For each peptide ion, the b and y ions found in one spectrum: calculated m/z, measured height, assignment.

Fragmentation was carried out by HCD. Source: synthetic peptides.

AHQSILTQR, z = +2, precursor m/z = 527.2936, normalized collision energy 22
175.1190 30 y1
209.1033 999 b2
303.1775 30 y2
337.1619 310 b3
404.2252 90 y3
423.2456 20 y7(2+)
424.1939 60 b4
491.7751 320 y8(2+)
517.3093 180 y4
537.2780 80 b5
630.3933 60 y5
650.3621 60 b6
717.4254 300 y6
845.4839 629 y7

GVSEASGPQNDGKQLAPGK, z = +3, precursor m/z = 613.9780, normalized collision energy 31
147.1128 50 y1
157.0972 240 b2
204.1343 70 y2
244.1292 100 b3
301.1870 999 y3
372.2242 190 y4
373.1718 20 b4
399.7452 20 y8(2+)
444.2089 30 b5
457.2587 20 y9(2+)
485.3082 40 y5
514.2802 10 y10(2+)
531.2409 10 b6
626.8359 290 y12(2+)
655.3466 390 y13(2+)
698.8626 649 y14(2+)
734.3812 689 y15(2+)
798.4832 70 y8
798.9025 130 y16(2+)
842.4185 500 y17(2+)
913.5101 60 y9
1027.5531 70 y10
1155.6117 20 y11
1252.6644 20 y12
1309.6859 10 y13

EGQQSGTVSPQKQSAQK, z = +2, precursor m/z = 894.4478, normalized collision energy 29
147.1128 64 y1
275.1714 177 y2
315.1299 161 b3
346.2085 129 y3
433.2405 274 y4
443.1885 113 b4
530.2205 64 b5
561.2991 193 y5
587.2420 32 b6
629.8411 64 y12(2+)
673.3572 129 y13(2+)
688.2897 48 b7
689.3940 145 y6
737.3864 242 y14(2+)
787.3581 81 b8
801.4157 81 y15(2+)
817.4526 48 y7
821.3950 129 b16(2+)
829.9265 210 y16(2+)
874.3901 113 b9
914.5054 854 y8
1001.5374 999 y9
1100.6058 274 y10
1201.6536 145 y11
1258.6750 370 y12
1345.7070 435 y13
1355.6550 81 b13
1442.6870 48 b14
1473.7656 48 y14
1513.7241 97 b15

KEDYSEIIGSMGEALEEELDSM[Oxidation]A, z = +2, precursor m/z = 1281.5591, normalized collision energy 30
237.0903 330 y2
258.1448 40 b2
324.1224 380 y3
373.1718 50 b3
439.1493 190 y4
536.2351 80 b4
552.2334 220 y5
623.2672 70 b5
681.2760 110 y6
752.3098 270 b6
755.8401 30 b14(2+)
810.3186 140 y7
865.3938 749 b7
876.9034 30 b16(2+)
939.3611 100 y8
941.4247 40 b17(2+)
978.4778 999 b8
1005.9460 70 b18(2+)
1035.4993 140 b9
1052.4452 70 y9
1062.4880 20 b19(2+)
1120.0016 20 b20(2+)
1122.5314 180 b10
1253.5718 170 b11
1309.5464 60 y12
1310.5933 50 b12
1439.6359 90 b13
1510.6730 40 b14

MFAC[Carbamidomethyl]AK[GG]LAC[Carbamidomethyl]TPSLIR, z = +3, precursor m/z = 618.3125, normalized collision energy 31
175.1190 80 y1
279.1162 290 b2
288.2030 30 y2
293.1896 170 y5(2+)
350.1533 120 b3
401.2871 20 y3
488.3191 90 y4
510.1839 40 b4
581.2211 50 b5
585.3719 999 y5
636.8583 80 y10(2+)
672.3768 70 y11(2+)
686.4196 350 y6
752.3922 90 y12(2+)
787.9107 180 y13(2+)
823.3589 60 b6
846.4502 579 y7
861.4449 80 y14(2+)
917.4873 559 y8
1007.4801 30 b8
1030.5714 330 y9
1272.7092 40 y10
1343.7463 30 y11

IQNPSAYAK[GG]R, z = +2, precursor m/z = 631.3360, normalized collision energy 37
175.1190 140 y1
242.1499 360 b2
356.1928 70 b3
417.2568 30 y2
453.7432 90 y7(2+)
488.2939 90 y3
651.3573 170 y4
722.3944 170 y5
809.4265 220 y6
906.4792 999 y7
1020.5221 649 y8
1148.5807 30 y9

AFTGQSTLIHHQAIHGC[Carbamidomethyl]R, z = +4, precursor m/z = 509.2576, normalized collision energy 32
175.1190 40 y1
219.1128 310 b2
265.1186 150 y4(2+)
320.1605 60 b3
321.6606 30 y5(2+)
357.1792 40 y6(2+)
372.5140 70 y9(3+)
392.1711 190 y3
410.2087 30 y10(3+)
421.2085 30 y7(2+)
447.9034 40 y11(3+)
481.5860 90 y12(3+)
489.7379 370 y8(2+)
510.5966 220 y13(3+)
529.2300 290 y4
553.2828 90 y14(3+)
558.2674 609 y9(2+)
567.2936 60 b16(3+)
572.2900 310 y15(3+)
592.2725 30 b6
597.3067 30 b11(2+)
605.9725 190 y16(3+)
614.8094 290 y10(2+)
642.3140 120 y5
671.3515 220 y11(2+)
713.3511 260 y6
721.8753 410 y12(2+)
765.3914 999 y13(2+)
829.4206 130 y14(2+)
841.4097 200 y7
850.4368 30 b16(2+)
857.9313 160 y15(2+)
978.4686 170 y8
1115.5276 90 y9

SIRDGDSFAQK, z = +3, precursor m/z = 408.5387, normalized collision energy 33
147.1128 460 y1
201.1234 120 b2
247.1421 50 y4(2+)
265.1401 10 b5(2+)
275.1714 250 y2
322.6536 30 b6(2+)
346.2085 819 y3
357.2245 90 b3
472.2514 100 b4
493.2769 310 y4
512.2463 190 y9(2+)
529.2729 180 b5
568.7884 50 y10(2+)
580.3090 150 y5
644.2998 999 b6
731.3318 390 b7
878.4003 60 b8
949.4374 20 b9